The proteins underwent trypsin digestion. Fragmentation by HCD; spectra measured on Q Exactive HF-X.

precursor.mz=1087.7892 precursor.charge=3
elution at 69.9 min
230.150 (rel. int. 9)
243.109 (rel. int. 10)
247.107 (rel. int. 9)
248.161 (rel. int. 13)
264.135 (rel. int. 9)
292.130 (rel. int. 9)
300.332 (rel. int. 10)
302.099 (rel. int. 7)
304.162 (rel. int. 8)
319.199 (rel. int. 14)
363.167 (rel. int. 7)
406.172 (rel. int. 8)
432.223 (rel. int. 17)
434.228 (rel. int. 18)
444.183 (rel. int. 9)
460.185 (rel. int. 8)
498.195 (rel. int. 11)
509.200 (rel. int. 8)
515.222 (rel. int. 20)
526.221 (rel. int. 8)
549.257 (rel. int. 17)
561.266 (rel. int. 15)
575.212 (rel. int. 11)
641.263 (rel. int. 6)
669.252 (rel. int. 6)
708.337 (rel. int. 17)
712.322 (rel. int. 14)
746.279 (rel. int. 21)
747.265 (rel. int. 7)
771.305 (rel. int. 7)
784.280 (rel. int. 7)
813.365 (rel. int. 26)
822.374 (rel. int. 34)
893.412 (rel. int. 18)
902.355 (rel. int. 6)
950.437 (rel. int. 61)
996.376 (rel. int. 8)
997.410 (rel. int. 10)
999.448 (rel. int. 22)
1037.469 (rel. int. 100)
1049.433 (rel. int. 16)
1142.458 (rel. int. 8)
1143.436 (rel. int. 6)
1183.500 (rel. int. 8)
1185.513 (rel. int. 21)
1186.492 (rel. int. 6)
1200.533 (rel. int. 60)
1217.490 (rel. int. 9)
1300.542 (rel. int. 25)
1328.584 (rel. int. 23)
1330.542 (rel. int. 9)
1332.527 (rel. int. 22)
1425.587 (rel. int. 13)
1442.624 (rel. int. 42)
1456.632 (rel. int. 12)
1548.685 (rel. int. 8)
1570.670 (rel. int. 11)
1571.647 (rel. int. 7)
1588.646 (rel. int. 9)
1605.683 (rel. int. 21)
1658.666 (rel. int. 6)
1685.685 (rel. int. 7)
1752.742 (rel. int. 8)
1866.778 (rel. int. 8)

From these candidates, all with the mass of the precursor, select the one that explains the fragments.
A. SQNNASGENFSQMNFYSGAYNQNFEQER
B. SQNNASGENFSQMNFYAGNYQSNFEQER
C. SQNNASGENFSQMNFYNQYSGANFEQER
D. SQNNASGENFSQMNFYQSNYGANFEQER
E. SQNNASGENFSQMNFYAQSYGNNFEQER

Choose C, SQNNASGENFSQMNFYNQYSGANFEQER.

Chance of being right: 99%
Fragment assignments: int(QN) at 243.109; int(QY-CO) at 264.135; int(QY) at 292.130; y2 at 304.162; int(FSQ) at 363.167; int(YNQ) at 406.172; y3 at 432.223; b4 at 444.183; b5-NH3 at 498.195; b5 at 515.222; y4 at 561.266; b7-H2O at 641.263; y5 at 708.337; b8-NH3 at 771.305; y6 at 822.374; y7 at 893.412; b9 at 902.355; y8 at 950.437; y9 at 1037.469; b10 at 1049.433; y10-NH3 at 1183.500; y10 at 1200.533; y11 at 1328.584; y22^2 at 1330.542; y12-NH3 at 1425.587; y12 at 1442.624; y13-NH3 at 1588.646; y13 at 1605.683; y14 at 1752.742; y15 at 1866.778